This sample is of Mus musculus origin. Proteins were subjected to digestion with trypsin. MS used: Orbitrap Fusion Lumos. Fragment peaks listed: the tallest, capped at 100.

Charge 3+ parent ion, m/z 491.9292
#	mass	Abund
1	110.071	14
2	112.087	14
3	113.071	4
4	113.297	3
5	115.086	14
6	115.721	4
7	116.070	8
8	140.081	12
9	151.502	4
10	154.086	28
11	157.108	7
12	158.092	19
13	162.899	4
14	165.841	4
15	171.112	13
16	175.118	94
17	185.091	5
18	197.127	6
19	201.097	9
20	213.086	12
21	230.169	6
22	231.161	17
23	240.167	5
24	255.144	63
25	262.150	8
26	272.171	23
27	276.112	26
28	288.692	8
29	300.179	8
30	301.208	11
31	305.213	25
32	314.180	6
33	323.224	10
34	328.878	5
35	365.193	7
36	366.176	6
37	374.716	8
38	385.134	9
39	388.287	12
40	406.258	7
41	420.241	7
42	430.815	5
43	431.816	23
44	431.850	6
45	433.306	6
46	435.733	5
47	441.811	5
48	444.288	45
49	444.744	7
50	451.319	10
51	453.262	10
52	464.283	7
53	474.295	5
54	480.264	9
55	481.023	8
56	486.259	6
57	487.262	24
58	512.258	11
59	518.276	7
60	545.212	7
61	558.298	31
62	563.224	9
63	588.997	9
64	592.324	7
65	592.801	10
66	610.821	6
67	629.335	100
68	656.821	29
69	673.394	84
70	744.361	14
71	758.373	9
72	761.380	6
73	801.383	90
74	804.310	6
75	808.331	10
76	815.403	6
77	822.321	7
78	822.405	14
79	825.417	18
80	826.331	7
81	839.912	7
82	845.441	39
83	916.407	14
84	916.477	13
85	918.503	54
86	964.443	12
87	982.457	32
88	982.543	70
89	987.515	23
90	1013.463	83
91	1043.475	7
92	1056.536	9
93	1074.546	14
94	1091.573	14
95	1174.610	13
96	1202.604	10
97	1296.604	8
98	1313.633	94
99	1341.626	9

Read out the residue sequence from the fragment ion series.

Precursor (3+) at m/z 491.9292: neutral mass 1472.766 Da.

From the C-terminus, the y series, with water plus one proton (19.018) as its origin:
y1 175.118: +156.100 = R
y2 272.171: +97.053 = P
y4 487.262: +215.091 = a gap, perhaps N + T, or Q + S
y5 558.298: +71.036 = A
y6 629.335: +71.037 = A
y7 744.361: +115.026 = D
y8 801.383: +57.022 = G
y9 916.407: +115.024 = D
y10 1013.463: +97.056 = P
Mass difference, last y ion to MH+: 460.31 = R with the terminal +304.21

Series: b; read from: N-terminus; start: a proton (1.007):
b(n) 673.394: +672.387 = an open gap
b(n) 845.441: +172.047 = a gap, perhaps D + G
b(n) 916.477: +71.036 = A
b(n) 987.515: +71.038 = A
b(n) 1074.546: +87.031 = S
b(n) 1202.604: +128.058 = Q
The gap from the last b ion to the whole peptide (MH+, less water) is 253.16, which corresponds to a gap, perhaps P + R

Record: peptide [+304.2071]-RPDGDAASQPR, matched; mass 1472.766 Da, calculated.

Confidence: 99%
Peak identities:
mz,ion
629.335,y6
175.118,y1
801.383,y8
673.394,b3
1013.463,y10
255.144,y2-NH3
845.441,b5
558.298,y5
305.213,intact tag
487.262,y4
987.515,b7
272.171,y2
158.092,y1-NH3
231.161,b1^2
916.407,y9
744.361,y7
1074.546,b8
112.087,Imm-R-NH3
1174.610,a9
916.477,b6
213.086,internal PD
592.801,b9-H2O^2
1202.604,b9
385.134,internal PDGD
1056.536,b8-H2O
157.108,y1-H2O
185.091,internal PD-CO